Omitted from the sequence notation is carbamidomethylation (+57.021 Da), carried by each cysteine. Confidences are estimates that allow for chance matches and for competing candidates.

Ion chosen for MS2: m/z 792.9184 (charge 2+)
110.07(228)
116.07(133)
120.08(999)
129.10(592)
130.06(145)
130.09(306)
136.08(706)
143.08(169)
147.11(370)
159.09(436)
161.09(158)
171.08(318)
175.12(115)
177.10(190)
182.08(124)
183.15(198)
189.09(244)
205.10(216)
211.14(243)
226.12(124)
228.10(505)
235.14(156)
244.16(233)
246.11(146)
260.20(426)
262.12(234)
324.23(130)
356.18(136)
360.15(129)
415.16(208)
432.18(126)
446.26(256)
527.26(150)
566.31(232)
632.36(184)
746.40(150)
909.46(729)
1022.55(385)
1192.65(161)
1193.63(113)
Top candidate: STGFGLIYNSVADLK (prob. 0.99)
Protein match: 40S ribosomal protein S24 (DASC09_046640, A0AAV5QRH9)
Precursor neutral mass: 1583.822 Da
Order taken from the database: S1-T2, G5-L6, S10-V11, A12-D13
Assignments:
immonium F 120.08
y1-H2O 129.10
y1-NH3 130.09
immonium Y 136.08
y1 147.11
a2 161.09
b2-H2O 171.08
internal GF-CO 177.10
b2 189.09
internal GF 205.10
b3-H2O 228.10
b3 246.11
y2 260.20
internal GFG 262.12
b5-H2O 432.18
y4 446.26
y6 632.36
y7 746.40
y8 909.46
y9 1022.55
y11 1192.65

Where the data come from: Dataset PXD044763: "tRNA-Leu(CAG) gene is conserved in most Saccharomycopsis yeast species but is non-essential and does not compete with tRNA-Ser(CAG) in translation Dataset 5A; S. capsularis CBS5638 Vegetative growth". Origin (species): Saccharomycopsis capsularis. Sample conditions: strain: CBS5638; material: cells; time: 3 days (vegetative growth); medium: YPD agar. Enzyme used for proteolysis: trypsin. What were the spectra measured on? Q Exactive. Note that fragments of known charge are reported as if singly charged.